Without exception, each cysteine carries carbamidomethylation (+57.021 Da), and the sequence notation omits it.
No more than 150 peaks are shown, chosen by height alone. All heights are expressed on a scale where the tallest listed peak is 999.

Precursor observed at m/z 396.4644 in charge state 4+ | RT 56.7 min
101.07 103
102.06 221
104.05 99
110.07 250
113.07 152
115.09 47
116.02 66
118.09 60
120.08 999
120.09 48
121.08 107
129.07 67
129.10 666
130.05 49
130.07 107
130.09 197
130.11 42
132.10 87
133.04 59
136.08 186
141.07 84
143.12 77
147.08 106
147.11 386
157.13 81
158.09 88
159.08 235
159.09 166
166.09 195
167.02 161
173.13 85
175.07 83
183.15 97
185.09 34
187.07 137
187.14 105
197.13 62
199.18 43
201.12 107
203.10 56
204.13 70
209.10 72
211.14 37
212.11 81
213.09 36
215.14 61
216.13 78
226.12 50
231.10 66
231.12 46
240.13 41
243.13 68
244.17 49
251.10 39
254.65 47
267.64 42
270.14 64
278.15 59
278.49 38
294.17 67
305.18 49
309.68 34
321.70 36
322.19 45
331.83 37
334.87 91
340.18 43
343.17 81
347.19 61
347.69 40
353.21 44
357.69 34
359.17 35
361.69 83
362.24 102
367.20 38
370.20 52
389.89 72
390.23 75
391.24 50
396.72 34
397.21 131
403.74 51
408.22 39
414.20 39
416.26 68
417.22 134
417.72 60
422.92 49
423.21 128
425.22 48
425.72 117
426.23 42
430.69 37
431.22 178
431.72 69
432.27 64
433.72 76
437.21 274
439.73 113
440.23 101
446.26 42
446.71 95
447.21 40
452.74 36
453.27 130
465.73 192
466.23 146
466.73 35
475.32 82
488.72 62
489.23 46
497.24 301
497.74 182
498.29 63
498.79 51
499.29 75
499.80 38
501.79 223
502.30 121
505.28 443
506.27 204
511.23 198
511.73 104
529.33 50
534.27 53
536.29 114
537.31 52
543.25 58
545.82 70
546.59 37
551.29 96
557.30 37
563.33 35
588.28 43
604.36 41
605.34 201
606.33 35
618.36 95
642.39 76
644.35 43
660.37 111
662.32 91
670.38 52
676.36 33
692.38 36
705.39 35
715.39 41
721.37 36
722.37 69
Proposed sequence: RHELWQEELSKK
Confidence: almost certain, 99%
Modified residues: none | Chemical formula: C70H111N21O21 | Theoretical neutral mass: 1581.8263 Da | Precursor error: +1.4 ppm | Share of listed intensity explained: 21% | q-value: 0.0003 | Source protein: Kinesin-associated protein 3 (KIFAP3, Q92845) | Residues: 233-244 | Observed mass: 1581.828 Da
Fragment ions: y1-H2O 129.10; y1 147.11; imm. H 110.07; imm. E 102.06; y1-NH3 130.09; imm. W 159.09; b3 423.21; b6++ 425.72; b4 536.29; imm. Q 101.07; y3 362.24; b5++ 361.69; y4 475.32; b3++ 212.11; b5 722.37; b2 294.17; b3-H2O++ 203.10; y5 604.36; y6-H2O 715.39; y6++ 367.20

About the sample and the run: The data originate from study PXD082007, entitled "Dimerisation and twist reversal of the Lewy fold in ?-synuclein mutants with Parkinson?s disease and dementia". The sample analysed here came from Homo sapiens. Recorded for this sample: material: brain; extract: sarkosyl-insoluble fraction; method: label-free LC-MS/MS, Q Exactive Plus. The peptides come from proteins digested with trypsin. The technique used to fragment the peptides was HCD.